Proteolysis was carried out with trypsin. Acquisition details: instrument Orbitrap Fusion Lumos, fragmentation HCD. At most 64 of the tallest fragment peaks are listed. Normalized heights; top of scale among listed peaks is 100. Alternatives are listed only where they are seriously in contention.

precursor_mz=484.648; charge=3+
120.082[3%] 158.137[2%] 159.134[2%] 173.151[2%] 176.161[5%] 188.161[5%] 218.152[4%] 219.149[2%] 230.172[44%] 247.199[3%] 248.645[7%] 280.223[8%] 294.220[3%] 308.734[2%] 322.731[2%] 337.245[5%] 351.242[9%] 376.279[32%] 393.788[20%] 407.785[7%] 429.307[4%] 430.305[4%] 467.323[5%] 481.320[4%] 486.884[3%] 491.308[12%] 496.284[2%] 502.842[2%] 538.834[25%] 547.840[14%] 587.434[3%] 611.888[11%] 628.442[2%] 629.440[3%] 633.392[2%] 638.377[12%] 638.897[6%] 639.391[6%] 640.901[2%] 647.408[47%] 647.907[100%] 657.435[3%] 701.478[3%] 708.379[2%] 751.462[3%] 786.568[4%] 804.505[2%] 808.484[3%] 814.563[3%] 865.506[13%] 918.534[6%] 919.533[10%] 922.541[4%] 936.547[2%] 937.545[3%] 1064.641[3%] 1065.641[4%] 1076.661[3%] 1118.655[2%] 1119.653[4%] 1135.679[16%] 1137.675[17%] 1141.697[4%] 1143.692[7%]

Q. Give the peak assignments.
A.
intact tag	230.172
y1	376.279
b6++	538.834
y6	865.506
y3	638.377
y2	491.308
b3++	351.242
b4++	407.785
b5++	481.320
a4	786.568
b6	1076.661
b1++	294.220
b3	701.478
b1	587.434
b4	814.563
Imm-F	120.082
y5	808.484
y4	751.462
b2++	322.731

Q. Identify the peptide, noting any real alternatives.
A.
  [+229.1629]-K[+229.1629]GGLFDK[+229.1629], 0.99

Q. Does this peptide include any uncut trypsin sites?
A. Yes, 1; the enzyme did not cut after K1.

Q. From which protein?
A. Uncharacterized protein (Dhaf_3219, B8G1I6), residues 44 to 50.

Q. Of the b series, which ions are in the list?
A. b1, b2, b3, b4, b5 and b6.